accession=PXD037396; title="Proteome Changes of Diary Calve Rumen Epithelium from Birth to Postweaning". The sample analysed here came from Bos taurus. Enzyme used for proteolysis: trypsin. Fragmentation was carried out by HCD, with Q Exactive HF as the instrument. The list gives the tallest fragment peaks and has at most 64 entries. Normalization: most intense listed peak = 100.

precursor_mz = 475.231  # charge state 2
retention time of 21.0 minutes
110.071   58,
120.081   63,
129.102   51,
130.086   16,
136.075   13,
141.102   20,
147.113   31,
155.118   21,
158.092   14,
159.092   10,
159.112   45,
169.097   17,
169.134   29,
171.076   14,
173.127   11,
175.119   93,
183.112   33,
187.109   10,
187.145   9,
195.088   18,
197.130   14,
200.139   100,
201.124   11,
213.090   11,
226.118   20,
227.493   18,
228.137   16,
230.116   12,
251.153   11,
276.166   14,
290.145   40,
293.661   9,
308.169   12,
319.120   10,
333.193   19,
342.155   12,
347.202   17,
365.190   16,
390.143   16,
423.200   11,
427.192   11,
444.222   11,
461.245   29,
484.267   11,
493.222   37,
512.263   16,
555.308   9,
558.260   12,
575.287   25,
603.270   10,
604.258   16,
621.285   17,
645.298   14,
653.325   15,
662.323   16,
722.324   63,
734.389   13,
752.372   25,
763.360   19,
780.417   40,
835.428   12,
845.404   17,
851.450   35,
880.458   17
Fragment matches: 147.113: y1; 333.193: y2; 493.222: y3; 621.285: y4; 722.324: y5; 835.428: y6; 228.137: b2; 129.102: y1-H2O; 130.086: y1-NH3; 603.270: y4-H2O; 604.258: y4-NH3; 200.139: a2; 390.143: int(TQC(+57.02)); 159.092: Imm-W
Ranking:
1. NLTQC(+57.02)WK (confidence 99%)
Theoretical neutral mass: 948.4487 Da | Bonds covered: 6 of 6 | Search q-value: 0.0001 | Order taken from the database: none
Another precursor seems to contribute: AVHGFFTSNNATR [z=3] - 175.119: y1; 276.166: y2; 461.245: y4; 512.263: b5; 575.287: y5; 662.323: y6